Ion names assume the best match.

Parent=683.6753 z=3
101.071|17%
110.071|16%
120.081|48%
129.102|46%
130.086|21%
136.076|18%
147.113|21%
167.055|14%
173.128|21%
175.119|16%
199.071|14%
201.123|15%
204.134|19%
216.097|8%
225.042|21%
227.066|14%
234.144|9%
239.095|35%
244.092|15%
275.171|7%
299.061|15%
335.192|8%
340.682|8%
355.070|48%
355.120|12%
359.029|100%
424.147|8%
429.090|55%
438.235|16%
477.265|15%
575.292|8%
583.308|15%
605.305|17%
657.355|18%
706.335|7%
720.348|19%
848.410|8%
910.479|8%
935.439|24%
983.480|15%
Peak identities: 101.071 Q immonium; 120.081 F immonium; 129.102 y1-H2O; 130.086 y1-NH3; 147.113 y1; 234.144 y2; 335.192 y3; 477.265 y5; 583.308 b6; 720.348 y7; 848.410 y8; 935.439 y9; 983.480 b10-H2O
Proposed sequence: LPSPTSPFSSLSQDQAATSK
Probability: 90%
Calculated monoisotopic mass: 2048.0062 Da
Precursor mass error: -1.0 ppm
Matched intensity: 33%
Bonds covered: 8 of 19
Source protein: LIM domain only protein 7 (LMO7, Q8WWI1)
Neutral mass: 2048.004 Da

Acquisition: Origin (species): Homo sapiens. Conditions of this sample: material: kidney tissue; method: LC-MS/MS, Q Exactive HF. The protease used was trypsin. Fragmentation technique: HCD.